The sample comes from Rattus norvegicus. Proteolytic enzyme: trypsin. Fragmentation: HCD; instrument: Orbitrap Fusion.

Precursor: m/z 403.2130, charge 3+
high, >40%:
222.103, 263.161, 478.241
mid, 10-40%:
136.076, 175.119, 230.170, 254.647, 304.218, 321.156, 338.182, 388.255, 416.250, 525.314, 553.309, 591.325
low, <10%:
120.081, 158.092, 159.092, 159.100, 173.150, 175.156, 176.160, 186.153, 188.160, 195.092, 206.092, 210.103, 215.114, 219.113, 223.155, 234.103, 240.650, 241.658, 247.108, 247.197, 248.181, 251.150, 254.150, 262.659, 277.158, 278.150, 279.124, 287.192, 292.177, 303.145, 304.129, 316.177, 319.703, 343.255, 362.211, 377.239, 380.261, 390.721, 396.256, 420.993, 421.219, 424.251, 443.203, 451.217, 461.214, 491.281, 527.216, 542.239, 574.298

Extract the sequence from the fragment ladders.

Precursor: m/z 403.2130; charge: 3+; neutral mass: 1206.617 Da.

y series, C-terminal end first, starting from the mass of water plus a proton (19.018):
y1 175.119: +156.101 = R
y2 338.182: +163.063 = Y
y4 542.239: +204.057 = possibly G + M(+15.99) (order not shown)
Last y -> MH+ (whole peptide): 665.39 = an open gap

From a start of one proton (1.007), the b ions read from the N-terminal end:
b1 416.250: +415.243 = W with the terminal +229.16
b2 553.309: +137.059 = H

Across the two ladders, b 553.309 to the complement of y 542.239: 113.08 = L/I

Reading, N- to C-terminus: [TMT6plex]-WHL(204.057 Da)YR (unresolved stretches are given as masses). L is written for L/I.

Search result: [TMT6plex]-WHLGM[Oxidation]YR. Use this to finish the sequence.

GM[Oxidation] accounts for the 204.057 gap (calc. 204.057).
Calculated mass 1206.617 Da; observed 1206.617 Da.

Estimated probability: 0.99
Peaks accounted for:
Imm-Y: 136.076
y1-NH3: 158.092
Imm-W: 159.092
y1: 175.119
y5+++: 219.113
intact tag: 230.170
b2++: 277.158
y2-NH3: 321.156
y2: 338.182
b4++: 362.211
a1: 388.255
b1: 416.250
y3-CH4SO: 421.219
y4-CH4SO: 478.241
a2: 525.314
y4: 542.239
b2: 553.309
y5-CH4SO: 591.325